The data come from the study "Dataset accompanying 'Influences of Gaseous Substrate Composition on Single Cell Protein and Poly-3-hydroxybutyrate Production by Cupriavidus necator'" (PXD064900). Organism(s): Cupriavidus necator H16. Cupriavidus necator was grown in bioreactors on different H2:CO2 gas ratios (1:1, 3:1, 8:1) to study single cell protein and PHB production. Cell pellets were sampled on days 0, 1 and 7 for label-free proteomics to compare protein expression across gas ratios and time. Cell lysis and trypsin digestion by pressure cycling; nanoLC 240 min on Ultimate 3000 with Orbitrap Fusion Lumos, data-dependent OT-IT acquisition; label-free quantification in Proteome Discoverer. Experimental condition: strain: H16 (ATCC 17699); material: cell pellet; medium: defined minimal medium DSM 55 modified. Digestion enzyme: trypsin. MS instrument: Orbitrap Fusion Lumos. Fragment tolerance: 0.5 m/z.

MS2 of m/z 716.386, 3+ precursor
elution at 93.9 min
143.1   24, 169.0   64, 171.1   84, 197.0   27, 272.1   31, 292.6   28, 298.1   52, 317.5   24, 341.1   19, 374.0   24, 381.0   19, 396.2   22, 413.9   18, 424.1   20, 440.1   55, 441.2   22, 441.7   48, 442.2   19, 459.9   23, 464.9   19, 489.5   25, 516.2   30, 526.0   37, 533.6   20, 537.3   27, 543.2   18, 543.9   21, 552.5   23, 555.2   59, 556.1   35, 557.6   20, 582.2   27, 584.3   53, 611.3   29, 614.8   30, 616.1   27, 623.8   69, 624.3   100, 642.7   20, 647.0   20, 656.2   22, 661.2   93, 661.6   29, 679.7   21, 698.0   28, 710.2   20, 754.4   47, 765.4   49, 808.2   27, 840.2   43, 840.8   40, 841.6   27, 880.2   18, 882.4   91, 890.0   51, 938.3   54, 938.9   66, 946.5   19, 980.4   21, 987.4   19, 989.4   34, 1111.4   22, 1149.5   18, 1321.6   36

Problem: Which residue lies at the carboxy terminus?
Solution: It is arginine (R).

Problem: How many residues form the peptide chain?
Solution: The peptide is 21 residues long.

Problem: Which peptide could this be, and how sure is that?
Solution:
1) AVTPVTAADPLNDPNSPLAKR, 99%

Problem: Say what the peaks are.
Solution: 143.1 -> a2, 171.1 -> b2, 272.1 -> b3, 341.1 -> a4, 413.9 -> b9++, 441.7 -> y8++ or y12+++, 584.3 -> y5, 624.3 -> b13-H2O++, 661.2 -> y12++, 754.4 -> y14++, 840.2 -> y16++, 882.4 -> y8, 890.0 -> y17++, 938.9 -> y18++, 987.4 -> b20++, 989.4 -> y19++, 1321.6 -> y12

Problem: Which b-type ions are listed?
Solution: b2, b3, b9 and b20.

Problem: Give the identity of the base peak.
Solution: That peak, m/z 624.3, is b13-H2O++: the first 13 residues (AVTPVTAADPLND), charge 2+ after loss of water.

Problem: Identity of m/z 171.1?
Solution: The ion b2 gives the peak at m/z 171.1; it corresponds to the first 2 residues (AV), charge 1+.

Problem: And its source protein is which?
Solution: Peptidoglycan-associated lipoprotein (opcL, Q0K7W6), residues 44 to 64.